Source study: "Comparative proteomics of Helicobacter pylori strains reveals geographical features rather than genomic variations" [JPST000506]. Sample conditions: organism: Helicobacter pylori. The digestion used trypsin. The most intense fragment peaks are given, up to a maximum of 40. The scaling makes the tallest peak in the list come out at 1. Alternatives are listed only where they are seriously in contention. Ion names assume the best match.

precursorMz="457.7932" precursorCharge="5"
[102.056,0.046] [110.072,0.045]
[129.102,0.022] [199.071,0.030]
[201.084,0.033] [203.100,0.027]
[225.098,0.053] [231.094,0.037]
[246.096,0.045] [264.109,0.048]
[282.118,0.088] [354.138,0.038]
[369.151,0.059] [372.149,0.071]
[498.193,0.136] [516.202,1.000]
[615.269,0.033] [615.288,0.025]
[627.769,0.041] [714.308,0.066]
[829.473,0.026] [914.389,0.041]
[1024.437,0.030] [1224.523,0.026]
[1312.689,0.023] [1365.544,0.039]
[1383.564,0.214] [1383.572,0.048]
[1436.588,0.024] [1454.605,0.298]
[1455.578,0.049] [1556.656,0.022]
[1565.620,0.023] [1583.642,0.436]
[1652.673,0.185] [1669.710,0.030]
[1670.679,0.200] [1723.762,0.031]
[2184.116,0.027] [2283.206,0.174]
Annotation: 102.06 = E immonium, 110.07 = H immonium, 203.10 = a2, 225.10 = internal-HS, 231.09 = b2, 264.11 = internal-GSH-H2O, 282.12 = internal-GSH, 354.14 = y3-H2O, 369.15 = internal-GSHS, 372.15 = y3, 498.19 = y5-H2O, 516.20 = y5, 615.27 = y6, 627.77 = b10 2+, 1024.44 = b8, 1365.54 = b11-H2O, 1383.56 = b11, 1436.59 = b12-H2O, 1454.61 = b12, 1455.58 = y13, 1565.62 = b13-H2O, 1583.64 = b13, 1652.67 = b14-H2O, 1670.68 = b14
Plausible peptides: {"TEHTHSHH(+57.02)TEEAESVGSHSE": 0.20, "(+57.02)-TEHTHSHHTEEAESVGSHSE": 0.20, "TEHTHSH(+57.02)HTEEAESVGSHSE": 0.15, "TEH(+57.02)THSHHTEEAESVGSHSE": 0.15}
Positional isomers that this scan does not fully resolve.
Observed mass: 2283.930 Da